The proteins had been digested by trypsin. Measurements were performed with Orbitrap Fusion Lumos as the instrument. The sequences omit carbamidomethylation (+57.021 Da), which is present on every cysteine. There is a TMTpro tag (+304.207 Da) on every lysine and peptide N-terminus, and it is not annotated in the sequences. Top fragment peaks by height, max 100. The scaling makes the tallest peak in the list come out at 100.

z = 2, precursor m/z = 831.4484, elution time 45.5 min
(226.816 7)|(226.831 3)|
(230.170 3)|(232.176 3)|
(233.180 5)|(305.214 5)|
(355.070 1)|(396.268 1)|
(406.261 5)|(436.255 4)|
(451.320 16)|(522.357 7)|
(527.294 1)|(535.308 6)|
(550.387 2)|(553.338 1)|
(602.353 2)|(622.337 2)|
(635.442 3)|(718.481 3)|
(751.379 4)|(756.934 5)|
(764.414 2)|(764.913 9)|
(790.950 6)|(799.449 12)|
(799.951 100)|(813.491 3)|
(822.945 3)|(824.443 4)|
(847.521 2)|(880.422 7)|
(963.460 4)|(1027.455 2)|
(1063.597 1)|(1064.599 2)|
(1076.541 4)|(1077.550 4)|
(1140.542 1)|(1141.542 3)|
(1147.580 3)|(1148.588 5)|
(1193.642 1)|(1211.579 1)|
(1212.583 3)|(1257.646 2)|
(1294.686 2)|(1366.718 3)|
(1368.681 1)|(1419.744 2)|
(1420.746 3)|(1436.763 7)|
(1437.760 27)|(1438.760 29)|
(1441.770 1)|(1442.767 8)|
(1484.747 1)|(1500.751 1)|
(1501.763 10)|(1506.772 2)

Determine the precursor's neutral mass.
In daltons, 1660.882, from (m/z − 1.00728) × 2.

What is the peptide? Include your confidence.
  TESEEM[+15.9949]LAK, probability 0.99

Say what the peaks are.
  451.32 y1
  522.36 y2
  635.44 y3
  406.26 b1
  535.31 b2
  622.34 b3
  751.38 b4
  880.42 b5
  1027.46 b6
  1140.54 b7
  1211.58 b8
  718.48 y4-CH4SO
  847.52 y5-CH4SO
  1063.60 y7-CH4SO
  963.46 b6-CH4SO
  1076.54 b7-CH4SO
  1147.58 b8-CH4SO
  799.45 prec-CH4SO²⁺
  305.21 whole tag
  1077.55 b7-CH4SO isotope

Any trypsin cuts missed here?
No missed sites.

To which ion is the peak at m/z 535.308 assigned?
For m/z 535.308, the assignment is b2: the first 2 residues (TE), charge 1+.

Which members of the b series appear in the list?
b1, b2, b3, b4, b5, b6, b7 and b8.